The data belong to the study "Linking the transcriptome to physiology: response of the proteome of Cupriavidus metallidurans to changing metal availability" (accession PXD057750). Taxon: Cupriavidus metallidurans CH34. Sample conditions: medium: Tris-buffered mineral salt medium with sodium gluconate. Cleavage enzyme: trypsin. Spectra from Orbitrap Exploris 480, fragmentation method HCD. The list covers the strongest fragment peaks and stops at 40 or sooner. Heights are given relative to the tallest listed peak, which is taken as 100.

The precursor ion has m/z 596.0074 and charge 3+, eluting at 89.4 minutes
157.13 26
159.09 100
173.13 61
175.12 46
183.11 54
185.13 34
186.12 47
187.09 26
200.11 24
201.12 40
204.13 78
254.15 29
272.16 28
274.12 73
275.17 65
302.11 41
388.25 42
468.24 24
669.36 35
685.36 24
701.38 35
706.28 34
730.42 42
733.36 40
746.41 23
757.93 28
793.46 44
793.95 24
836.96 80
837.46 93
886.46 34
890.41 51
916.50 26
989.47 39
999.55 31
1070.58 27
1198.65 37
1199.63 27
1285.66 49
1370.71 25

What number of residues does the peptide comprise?
Number of residues: 17.

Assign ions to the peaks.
[(173.13, "a2"), (183.11, "b2-18"), (186.12, "y2-18"), (201.12, "b2"), (204.13, "y2"), (254.15, "b3-18"), (272.16, "b3"), (275.17, "y3"), (388.25, "y4"), (701.38, "y13^2"), (757.93, "y14^2"), (793.46, "y15^2"), (836.96, "y16^2"), (837.46, "y16^2 M+1"), (999.55, "b9")]

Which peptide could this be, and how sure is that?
{"ISALTLREDSIAQIAGK": "99%"}

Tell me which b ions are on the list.
b2, b3 and b9.